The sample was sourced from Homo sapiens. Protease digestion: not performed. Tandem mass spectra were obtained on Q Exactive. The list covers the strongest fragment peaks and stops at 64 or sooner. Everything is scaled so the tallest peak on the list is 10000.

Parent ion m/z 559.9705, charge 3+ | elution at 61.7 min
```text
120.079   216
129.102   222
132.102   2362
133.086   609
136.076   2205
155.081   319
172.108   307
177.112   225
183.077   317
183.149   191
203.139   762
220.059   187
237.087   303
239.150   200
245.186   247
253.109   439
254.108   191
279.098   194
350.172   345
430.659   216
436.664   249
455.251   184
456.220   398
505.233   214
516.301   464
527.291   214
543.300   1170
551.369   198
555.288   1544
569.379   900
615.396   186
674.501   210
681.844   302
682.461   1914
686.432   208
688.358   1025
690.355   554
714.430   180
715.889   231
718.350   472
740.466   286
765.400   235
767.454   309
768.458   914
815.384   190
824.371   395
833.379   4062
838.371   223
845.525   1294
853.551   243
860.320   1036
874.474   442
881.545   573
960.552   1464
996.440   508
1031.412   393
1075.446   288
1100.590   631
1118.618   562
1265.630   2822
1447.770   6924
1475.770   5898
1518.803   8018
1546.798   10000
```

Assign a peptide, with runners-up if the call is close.
SPRDVYDYLRPIAL, 99%

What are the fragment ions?
132.10 -> y1, 136.08 -> immonium Y, 203.14 -> y2, 279.10 -> internal-YD, 456.22 -> b4, 527.29 -> a5, 555.29 -> b5, 569.38 -> y5, 681.84 -> b11++, 682.46 -> y6, 690.36 -> a6, 718.35 -> b6, 833.38 -> b7, 845.53 -> y7, 960.55 -> y8, 996.44 -> b8, 1265.63 -> b10, 1447.77 -> a12, 1475.77 -> b12, 1518.80 -> a13, 1546.80 -> b13

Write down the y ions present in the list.
y1, y2, y5, y6, y7 and y8.